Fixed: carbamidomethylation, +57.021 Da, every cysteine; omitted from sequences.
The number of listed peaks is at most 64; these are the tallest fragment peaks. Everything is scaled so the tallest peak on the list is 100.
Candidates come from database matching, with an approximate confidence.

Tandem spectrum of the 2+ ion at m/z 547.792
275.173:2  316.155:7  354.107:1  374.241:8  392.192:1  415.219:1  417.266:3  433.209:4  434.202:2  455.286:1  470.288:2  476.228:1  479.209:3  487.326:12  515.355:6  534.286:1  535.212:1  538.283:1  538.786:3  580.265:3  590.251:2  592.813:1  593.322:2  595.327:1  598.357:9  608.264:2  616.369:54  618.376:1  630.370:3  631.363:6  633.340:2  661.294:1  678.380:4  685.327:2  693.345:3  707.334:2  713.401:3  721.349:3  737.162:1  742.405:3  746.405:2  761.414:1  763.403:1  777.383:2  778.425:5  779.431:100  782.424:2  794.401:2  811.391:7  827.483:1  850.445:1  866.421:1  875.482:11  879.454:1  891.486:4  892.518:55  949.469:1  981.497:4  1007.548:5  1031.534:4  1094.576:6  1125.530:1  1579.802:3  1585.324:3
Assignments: 275.173 is y2 | 374.241 is y3 | 487.326 is y4 | 616.369 is y5 | 779.431 is y6 | 892.518 is y7 | 1007.548 is y8 | 316.155 is b3 | 479.209 is b4 | 608.264 is b5 | 721.349 is b6 | 598.357 is y5-H2O | 761.414 is y6-H2O | 875.482 is y7-NH3 | 590.251 is b5-H2O | 580.265 is a5 | 693.345 is a6 | 538.786 is precursor-H2O++ | 1094.576 is precursor
Possible sequences: {"SDLYELVQK": "99%"}
Mods: none | Chemical formula: C49H79N11O17 | Calculated monoisotopic mass: 1093.5655 Da | Share of listed intensity explained: 73% | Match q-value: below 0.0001 | Observed mass: 1093.569 Da

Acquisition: The biological material was derived from Phytophthora nicotianae. The enzyme used for digestion was trypsin. Recorded on timsTOF Pro.